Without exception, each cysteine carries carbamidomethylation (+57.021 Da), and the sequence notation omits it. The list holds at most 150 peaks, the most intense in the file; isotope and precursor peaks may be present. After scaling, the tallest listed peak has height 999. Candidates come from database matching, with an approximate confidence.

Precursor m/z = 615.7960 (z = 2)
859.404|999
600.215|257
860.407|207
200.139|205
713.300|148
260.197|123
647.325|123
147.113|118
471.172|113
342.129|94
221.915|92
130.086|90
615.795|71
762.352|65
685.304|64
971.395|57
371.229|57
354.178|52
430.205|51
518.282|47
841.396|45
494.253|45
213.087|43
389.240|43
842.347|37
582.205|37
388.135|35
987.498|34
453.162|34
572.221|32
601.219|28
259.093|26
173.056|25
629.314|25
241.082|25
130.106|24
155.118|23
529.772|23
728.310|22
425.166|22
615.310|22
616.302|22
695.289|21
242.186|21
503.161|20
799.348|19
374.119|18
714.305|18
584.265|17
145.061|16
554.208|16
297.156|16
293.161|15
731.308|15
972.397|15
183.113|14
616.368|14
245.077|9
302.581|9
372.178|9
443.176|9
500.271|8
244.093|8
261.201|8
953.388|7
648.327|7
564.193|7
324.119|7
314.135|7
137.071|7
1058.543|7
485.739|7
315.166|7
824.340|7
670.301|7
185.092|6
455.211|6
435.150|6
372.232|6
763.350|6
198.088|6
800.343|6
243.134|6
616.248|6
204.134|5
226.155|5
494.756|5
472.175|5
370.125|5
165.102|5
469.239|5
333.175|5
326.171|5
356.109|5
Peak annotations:
147.113	y1 +K
260.197	y2 +L
389.240	y3 +E
518.282	y4 +E
647.325	y5 +E
762.352	y6 +D
859.404	y7 +P
430.205	y7^2+
987.498	y8 +K
494.253	y8^2+
1058.543	y9 +A
529.772	y9^2+
173.056	b2 +GD
244.093	b3 +A
469.239	b5 +KP
584.265	b6 +D
842.347	b8 +EE
971.395	b9 +E
130.086	y1-NH3
242.186	y2-H2O
371.229	y3-H2O
500.271	y4-H2O
629.314	y5-H2O
841.396	y7-H2O
485.739	y8-NH3^2+
354.178	b4-H2O
824.340	b8-H2O
953.388	b9-H2O
145.061	a2
615.795	prec^2+
185.092	int(PD-CO)
200.139	int(AK)
213.087	int(PD)
226.155	int(KP)
241.082	int(EE-H2O)
243.134	int(EL)
245.077	int(DE)
259.093	int(EE)
315.166	int(DAK)
324.119	int(PDE-H2O)
342.129	int(PDE)
356.109	int(DEE-H2O)
370.125	int(EEE-H2O)
372.178	int(EEL)
374.119	int(DEE)
388.135	int(EEE)
471.172	int(PDEE)
503.161	int(DEEE)
600.215	int(PDEEE)
713.300	int(PDEEEL)
261.201	y2 13C
372.232	y3-H2O 13C
472.175	int(PDEE) 13C
494.756	y8^2+ 13C
601.219	int(PDEEE) 13C
616.302	prec^2+ 13C
648.327	y5 13C
714.305	int(PDEEEL) 13C
763.350	y6 13C
860.407	y7 13C
972.397	b9 13C
Best match: GDAKPDEEELK [99%]
Formula: C51H83N13O22
Calculated monoisotopic mass: 1229.5776 Da
Precursor mass error: -0.1 ppm
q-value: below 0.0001
Observed mass: 1229.577 Da
Order not shown by the fragments: G1-D2

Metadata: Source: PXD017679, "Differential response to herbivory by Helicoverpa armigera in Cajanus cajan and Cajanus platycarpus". The sample under study is from Cajanus cajan. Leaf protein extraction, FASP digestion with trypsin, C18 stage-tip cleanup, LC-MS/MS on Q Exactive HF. Experimental condition: material: leaf. The proteins underwent trypsin digestion. The data come from Q Exactive HF.